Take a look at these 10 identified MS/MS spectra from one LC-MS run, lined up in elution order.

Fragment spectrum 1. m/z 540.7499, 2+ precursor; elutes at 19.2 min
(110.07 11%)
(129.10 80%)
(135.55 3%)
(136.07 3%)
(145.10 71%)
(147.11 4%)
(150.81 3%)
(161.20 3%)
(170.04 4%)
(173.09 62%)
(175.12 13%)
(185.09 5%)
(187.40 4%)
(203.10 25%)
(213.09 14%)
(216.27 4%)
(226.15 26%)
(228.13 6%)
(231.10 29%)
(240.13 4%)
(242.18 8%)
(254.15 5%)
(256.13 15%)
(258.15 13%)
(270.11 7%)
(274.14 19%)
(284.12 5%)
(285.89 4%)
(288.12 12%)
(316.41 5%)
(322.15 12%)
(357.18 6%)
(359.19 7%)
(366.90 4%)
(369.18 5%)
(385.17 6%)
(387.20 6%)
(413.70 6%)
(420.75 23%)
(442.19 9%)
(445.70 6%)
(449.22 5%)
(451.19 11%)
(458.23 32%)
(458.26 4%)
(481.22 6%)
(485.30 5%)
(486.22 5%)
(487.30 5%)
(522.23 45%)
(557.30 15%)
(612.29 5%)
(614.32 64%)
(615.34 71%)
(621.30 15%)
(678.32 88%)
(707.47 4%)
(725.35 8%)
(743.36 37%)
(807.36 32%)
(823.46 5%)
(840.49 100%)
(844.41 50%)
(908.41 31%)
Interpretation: TATEGVAEM[+15.9949]R
Conf.: firm, 99%
Next best: n/a
Mods: oxidation on M9
Precursor mass error: -6.0 ppm
Backbone bonds with an ion: 8 of 9
Source protein: NAD-dependent protein deacylase (cobB, A5F9V5)
Assignments: y6 (678.32) | a2 (145.10) | y6-CH4SO (614.32) | b2 (173.09) | y8-CH4SO (844.41) | y4 (522.23) | y7-CH4SO (743.36) | y7 (807.36) | y4-CH4SO (458.23) | y8 (908.41) | b3 (274.14) | b3-H2O (256.13) | y5-CH4SO (557.30) | y5 (621.30) | y1 (175.12) | y2-CH4SO (258.15) | internal TEG (288.12) | y2 (322.15) | y3 (451.19) | b5-H2O (442.19) | internal TEG-H2O (270.11) | y8-H2O 2+ (445.70) | y3-CH4SO (387.20) | y9-H2O 2+ (481.22) | internal GVA (228.13) | internal EGVA (357.18) | b4-H2O (385.17) | b7-H2O (612.29)

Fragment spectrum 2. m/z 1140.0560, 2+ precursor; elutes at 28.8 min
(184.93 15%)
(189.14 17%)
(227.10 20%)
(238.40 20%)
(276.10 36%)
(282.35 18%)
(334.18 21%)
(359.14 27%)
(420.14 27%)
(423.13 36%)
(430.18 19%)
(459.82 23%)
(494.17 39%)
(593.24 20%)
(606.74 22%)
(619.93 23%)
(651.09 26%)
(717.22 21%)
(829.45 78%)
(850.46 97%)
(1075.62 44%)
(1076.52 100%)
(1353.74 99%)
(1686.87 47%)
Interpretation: M[+15.9949]QM[+15.9949]AVFADPEIGKPAITHYK
Conf.: good, 90%
Next best: n/a
Mods: oxidation on M1 and oxidation on M3
Precursor mass error: -6.7 ppm
Backbone bonds with an ion: 6 of 19
Source protein: Pseudouridine synthase (Fjoh_2620, A5FGL6)
Assignments: y12 (1353.74) | y7 (829.45) | y15 (1686.87) | b4 (494.17) | b2 (276.10) | b3 (423.13) | b3-CH4SO (359.14) | b5 (593.24)

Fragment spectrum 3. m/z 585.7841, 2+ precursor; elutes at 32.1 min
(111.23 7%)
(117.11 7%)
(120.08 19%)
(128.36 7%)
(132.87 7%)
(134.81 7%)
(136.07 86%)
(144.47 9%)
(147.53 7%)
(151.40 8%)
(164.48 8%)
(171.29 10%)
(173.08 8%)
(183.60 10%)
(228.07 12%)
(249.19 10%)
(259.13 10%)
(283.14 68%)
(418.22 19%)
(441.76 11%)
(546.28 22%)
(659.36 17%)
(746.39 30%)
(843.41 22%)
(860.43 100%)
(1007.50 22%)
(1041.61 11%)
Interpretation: YFNSIQGWR
Conf.: firm, 99%
Next best: n/a
Mods: none
Precursor mass error: -7.0 ppm
Backbone bonds with an ion: 6 of 8
Source protein: DUF3127 domain-containing protein (Fjoh_1594, A5FJI5)
Assignments: y7 (860.43) | immonium Y (136.07) | a2 (283.14) | y6 (746.39) | y4 (546.28) | y7-NH3 (843.41) | y8 (1007.50) | immonium F (120.08) | y3 (418.22) | y5 (659.36)

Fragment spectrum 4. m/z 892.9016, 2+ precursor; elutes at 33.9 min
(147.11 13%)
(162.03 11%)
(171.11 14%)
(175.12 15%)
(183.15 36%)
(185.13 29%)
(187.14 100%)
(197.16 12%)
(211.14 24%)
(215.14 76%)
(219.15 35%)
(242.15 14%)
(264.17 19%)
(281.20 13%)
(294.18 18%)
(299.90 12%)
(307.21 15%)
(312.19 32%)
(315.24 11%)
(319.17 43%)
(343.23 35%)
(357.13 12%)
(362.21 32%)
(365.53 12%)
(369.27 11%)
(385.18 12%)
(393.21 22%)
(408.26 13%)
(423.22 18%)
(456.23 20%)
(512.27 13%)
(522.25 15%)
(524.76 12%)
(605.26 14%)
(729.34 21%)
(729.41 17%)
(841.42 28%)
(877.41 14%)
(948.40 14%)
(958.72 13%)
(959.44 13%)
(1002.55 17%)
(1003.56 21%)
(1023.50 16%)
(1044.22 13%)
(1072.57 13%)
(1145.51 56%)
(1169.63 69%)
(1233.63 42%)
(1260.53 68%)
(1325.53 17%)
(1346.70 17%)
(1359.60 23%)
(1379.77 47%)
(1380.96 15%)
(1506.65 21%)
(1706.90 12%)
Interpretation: TIFVDGEM[+15.9949]FSWHGSR
Conf.: firm, 99%
Next best: n/a
Mods: oxidation on M8
Precursor mass error: -5.7 ppm
Backbone bonds with an ion: 7 of 14
Source protein: Periplasmic binding protein (Fjoh_2323, A5FHG5)
Assignments: a2 (187.14) | b2 (215.14) | y11-CH4SO (1260.53) | y10-CH4SO (1145.51) | y3 (319.17) | b3 (362.21) | y12-CH4SO (1359.60) | y6 (729.34) | y4 (456.23) | y1 (175.12) | y10 2+ (605.26) | y8-CH4SO (959.44)

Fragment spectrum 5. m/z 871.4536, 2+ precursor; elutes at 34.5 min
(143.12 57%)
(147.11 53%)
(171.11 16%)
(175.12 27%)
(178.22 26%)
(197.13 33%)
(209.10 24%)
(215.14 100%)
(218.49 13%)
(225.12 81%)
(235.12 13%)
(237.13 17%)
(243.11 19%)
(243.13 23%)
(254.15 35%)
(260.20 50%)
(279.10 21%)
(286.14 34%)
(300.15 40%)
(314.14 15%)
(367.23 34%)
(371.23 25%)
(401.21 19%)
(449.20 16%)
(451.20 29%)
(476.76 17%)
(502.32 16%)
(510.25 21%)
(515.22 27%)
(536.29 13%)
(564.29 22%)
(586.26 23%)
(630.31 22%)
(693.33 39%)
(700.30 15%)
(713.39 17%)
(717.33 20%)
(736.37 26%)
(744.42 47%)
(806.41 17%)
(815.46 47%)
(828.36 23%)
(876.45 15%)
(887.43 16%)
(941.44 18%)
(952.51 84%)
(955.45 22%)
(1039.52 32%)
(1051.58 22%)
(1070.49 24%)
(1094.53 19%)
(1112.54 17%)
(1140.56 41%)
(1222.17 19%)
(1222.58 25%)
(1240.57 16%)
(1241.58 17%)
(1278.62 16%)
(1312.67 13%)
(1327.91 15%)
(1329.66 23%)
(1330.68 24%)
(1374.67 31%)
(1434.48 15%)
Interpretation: ELGIDYVHANQLEIK
Conf.: firm, 99%
Next best: n/a
Mods: none
Precursor mass error: -6.9 ppm
Backbone bonds with an ion: 11 of 14
Source protein: Phosphoserine phosphatase (Fjoh_1712, A5FJ80)
Assignments: a2 (215.14) | y8 (952.51) | b2-H2O (225.12) | internal LG-CO (143.12) | y1 (147.11) | y2 (260.20) | y7 (815.46) | y6 (744.42) | b3 (300.15) | internal GID (286.14) | internal HANQ (451.20) | internal DYVH (515.22) | b11-H2O (1222.58) | y3-H2O (371.23) | internal HA (209.10) | b2 (243.13) | y11 (1329.66) | y9 (1051.58) | internal DY (279.10) | b5-H2O (510.25) | b10-H2O (1094.53) | internal NQ (243.11) | internal VH (237.13) | y8 2+ (476.76) | b10 (1112.54) | b11 isotope (1241.58) | internal GIDY (449.20) | b11 (1240.57) | y4 (502.32) | internal LG (171.11) | internal ANQ (314.14)

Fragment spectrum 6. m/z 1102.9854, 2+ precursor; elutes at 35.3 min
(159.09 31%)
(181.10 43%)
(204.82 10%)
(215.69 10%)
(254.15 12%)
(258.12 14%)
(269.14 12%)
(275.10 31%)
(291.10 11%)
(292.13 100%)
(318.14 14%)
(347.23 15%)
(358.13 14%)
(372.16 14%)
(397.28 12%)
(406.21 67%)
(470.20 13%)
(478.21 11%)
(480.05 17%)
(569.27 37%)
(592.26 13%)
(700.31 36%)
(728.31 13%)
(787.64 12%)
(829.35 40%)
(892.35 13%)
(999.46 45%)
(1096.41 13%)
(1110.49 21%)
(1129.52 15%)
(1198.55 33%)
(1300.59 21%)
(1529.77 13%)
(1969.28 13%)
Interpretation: YQWANNETAQGIEMYC[+57.0215]VK
Conf.: good, 90%
Next best: n/a
Mods: carbamidomethylation on C16
Precursor mass error: -4.7 ppm
Backbone bonds with an ion: 8 of 17
Source protein: SMI1/KNR4 family protein (Fjoh_2934, A5FFR9)
Assignments: b2 (292.13) | y3 (406.21) | y8 (999.46) | y6 (829.35) | y4 (569.27) | y5 (700.31) | y10 (1198.55) | b2-NH3 (275.10) | immonium W (159.09) | y9-NH3 (1110.49) | internal NNE (358.13) | internal WAN (372.16) | internal WA (258.12) | b3 (478.21)

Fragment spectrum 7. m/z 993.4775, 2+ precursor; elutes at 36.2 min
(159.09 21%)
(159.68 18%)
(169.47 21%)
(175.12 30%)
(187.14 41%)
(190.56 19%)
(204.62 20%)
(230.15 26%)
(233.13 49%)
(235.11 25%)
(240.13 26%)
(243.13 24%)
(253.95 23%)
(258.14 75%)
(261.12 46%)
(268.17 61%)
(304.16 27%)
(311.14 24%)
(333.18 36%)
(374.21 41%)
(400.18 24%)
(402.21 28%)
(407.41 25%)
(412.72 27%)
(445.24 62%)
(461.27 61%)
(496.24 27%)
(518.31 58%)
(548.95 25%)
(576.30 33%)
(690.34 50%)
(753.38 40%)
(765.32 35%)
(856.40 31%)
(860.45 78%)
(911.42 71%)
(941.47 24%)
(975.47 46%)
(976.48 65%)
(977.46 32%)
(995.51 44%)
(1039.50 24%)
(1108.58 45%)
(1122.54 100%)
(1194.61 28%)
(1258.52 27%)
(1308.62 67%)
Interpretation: ATISGTFWFDAVNDKGEK
Conf.: good, 90%
Next best: n/a
Mods: none
Precursor mass error: -6.3 ppm
Backbone bonds with an ion: 8 of 17
Source protein: Hypothetical lipoprotein (Fjoh_3776, A5FDD3)
Assignments: y10 (1122.54) | y8 (860.45) | y2-H2O (258.14) | b17-H2O 2+ (911.42) | y11 (1308.62) | b3-H2O (268.17) | y4 (461.27) | y6 (690.34) | y9 (975.47) | y3 (333.18) | y5 (576.30) | internal DAVN (400.18) | immonium W (159.09)

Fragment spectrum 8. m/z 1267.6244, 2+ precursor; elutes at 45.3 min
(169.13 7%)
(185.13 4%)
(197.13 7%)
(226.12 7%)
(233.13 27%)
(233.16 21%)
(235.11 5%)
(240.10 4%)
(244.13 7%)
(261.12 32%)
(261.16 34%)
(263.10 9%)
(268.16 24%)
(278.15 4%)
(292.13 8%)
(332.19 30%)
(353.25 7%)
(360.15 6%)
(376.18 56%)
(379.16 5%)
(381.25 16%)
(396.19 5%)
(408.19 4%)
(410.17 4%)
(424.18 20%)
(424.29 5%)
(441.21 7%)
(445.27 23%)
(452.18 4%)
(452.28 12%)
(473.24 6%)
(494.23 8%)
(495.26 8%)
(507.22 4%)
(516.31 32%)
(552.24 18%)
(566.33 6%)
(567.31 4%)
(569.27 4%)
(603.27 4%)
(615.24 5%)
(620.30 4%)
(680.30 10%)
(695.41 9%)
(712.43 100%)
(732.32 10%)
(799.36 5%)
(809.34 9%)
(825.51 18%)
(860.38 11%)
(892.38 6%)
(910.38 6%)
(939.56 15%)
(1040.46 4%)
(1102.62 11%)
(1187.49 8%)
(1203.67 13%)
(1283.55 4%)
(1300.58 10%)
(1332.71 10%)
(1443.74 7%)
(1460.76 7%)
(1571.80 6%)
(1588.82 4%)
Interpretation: LFDFPYYQQETYNLPVALANK
Conf.: firm, 99%
Next best: n/a
Mods: none
Precursor mass error: -7.4 ppm
Backbone bonds with an ion: 14 of 20
Source protein: AMP-dependent synthetase and ligase (Fjoh_4728, A5FAN8)
Assignments: y7 (712.43) | b3 (376.18) | b2 (261.16) | internal PY (261.12) | y5 (516.31) | y3 (332.19) | internal PY-CO (233.13) | internal PVA (268.16) | y4 (445.27) | a2 (233.16) | internal PYY (424.18) | internal PYYQ (552.24) | y8 (825.51) | internal LPVA (381.25) | y9 (939.56) | y11 (1203.67) | internal PVALA (452.28) | y10 (1102.62) | y12 (1332.71) | internal PYYQQ (680.30) | internal PYYQQE (809.34) | internal FD (263.10) | y7-NH3 (695.41) | internal YQ (292.13) | internal PV-CO (169.13) | y13-NH3 (1443.74) | y2-NH3 (244.13) | y13 (1460.76) | internal PV (197.13) | internal DFP (360.15) | y14-NH3 (1571.80) | internal PVALAN (566.33) | internal TYN (379.16) | internal FD-CO (235.11) | internal FPY (408.19) | internal FDF (410.17) | y14 (1588.82) | b5 (620.30) | internal AL (185.13) | internal FDFP (507.22)

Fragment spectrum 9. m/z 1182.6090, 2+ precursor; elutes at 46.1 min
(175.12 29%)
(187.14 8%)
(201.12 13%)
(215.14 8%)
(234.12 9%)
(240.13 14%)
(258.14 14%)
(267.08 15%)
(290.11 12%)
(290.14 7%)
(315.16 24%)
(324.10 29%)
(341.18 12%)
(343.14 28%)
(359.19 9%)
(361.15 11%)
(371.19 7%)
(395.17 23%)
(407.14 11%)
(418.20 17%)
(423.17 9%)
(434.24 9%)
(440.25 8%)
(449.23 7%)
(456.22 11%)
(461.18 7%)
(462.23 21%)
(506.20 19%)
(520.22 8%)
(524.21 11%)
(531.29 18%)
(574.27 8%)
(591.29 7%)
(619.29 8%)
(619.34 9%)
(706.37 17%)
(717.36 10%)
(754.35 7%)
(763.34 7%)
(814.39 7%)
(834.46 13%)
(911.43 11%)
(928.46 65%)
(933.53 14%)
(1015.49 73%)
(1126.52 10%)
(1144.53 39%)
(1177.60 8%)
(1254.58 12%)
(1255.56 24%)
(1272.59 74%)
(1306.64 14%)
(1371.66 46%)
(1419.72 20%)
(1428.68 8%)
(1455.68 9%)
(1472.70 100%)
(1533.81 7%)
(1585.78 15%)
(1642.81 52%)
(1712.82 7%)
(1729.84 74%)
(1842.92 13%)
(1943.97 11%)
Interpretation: SLNFIEQIIEEDVKSGLSNTK
Conf.: good, 90%
Next best: n/a
Mods: none
Precursor mass error: -7.9 ppm
Backbone bonds with an ion: 11 of 20
Source protein: Glutamine--tRNA ligase (Fjoh_1012, A5FL79)
Assignments: b3 (315.16) | b4 (462.23) | y13 (1419.72) | y7 (706.37) | y9 (933.53) | y12 (1306.64) | b2 (201.12) | y8 (834.46) | a4 (434.24) | y6 (619.34) | y11 (1177.60) | y4 (449.23)

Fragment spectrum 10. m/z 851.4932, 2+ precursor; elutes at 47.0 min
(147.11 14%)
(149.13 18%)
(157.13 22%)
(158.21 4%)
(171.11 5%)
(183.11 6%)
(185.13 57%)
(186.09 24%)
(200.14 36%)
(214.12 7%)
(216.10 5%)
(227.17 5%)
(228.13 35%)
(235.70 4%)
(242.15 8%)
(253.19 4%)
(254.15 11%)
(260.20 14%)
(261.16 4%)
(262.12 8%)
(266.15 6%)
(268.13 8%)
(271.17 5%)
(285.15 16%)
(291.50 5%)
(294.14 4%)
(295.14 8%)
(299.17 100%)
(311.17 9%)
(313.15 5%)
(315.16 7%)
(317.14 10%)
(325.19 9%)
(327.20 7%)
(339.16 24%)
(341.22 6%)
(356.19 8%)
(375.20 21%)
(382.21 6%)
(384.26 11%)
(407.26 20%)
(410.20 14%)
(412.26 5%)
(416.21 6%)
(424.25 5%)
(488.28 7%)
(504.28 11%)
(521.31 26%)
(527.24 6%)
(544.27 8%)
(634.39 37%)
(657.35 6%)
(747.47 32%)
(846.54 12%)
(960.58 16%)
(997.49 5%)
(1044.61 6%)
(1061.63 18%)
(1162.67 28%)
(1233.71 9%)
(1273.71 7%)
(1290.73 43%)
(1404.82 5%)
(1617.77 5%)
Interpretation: IANLGATTNVLLNFLK
Conf.: firm, 99%
Next best: n/a
Mods: none
Precursor mass error: -6.3 ppm
Backbone bonds with an ion: 14 of 15
Source protein: DNA mismatch repair protein MutS domain protein (Fjoh_2913, A5FFT2)
Assignments: b3 (299.17) | b2 (185.13) | y12 (1290.73) | y5 (634.39) | internal NL-CO (200.14) | internal NL (228.13) | y6 (747.47) | y10 (1162.67) | y4 (521.31) | internal AN (186.09) | a2 (157.13) | internal LNF (375.20) | y3 (407.26) | y9 (1061.63) | internal NLG (285.15) | y8 (960.58) | y2 (260.20) | y1 (147.11) | y7 (846.54) | y4-NH3 (504.28) | a4 (384.26) | internal TTN (317.14) | y11 (1233.71) | internal NF (262.12) | internal LGA (242.15) | internal ANLG (356.19) | internal TNV (315.16) | y12-NH3 (1273.71) | internal NVL (327.20) | internal NV (214.12) | internal LLNF (488.28) | internal TTNV (416.21) | internal LLN (341.22) | b4 (412.26) | internal TN (216.10) | internal LL (227.17) | a3 (271.17) | internal LG (171.11) | internal FL (261.16)

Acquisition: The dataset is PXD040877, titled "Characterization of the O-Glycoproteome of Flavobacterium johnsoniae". Biological source: Flavobacterium johnsoniae UW101. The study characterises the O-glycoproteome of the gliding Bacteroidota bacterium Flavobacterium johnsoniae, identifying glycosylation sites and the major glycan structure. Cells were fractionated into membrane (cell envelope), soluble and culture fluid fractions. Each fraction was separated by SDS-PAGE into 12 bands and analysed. Digested with trypsin. The measurements were made on Orbitrap Fusion Lumos.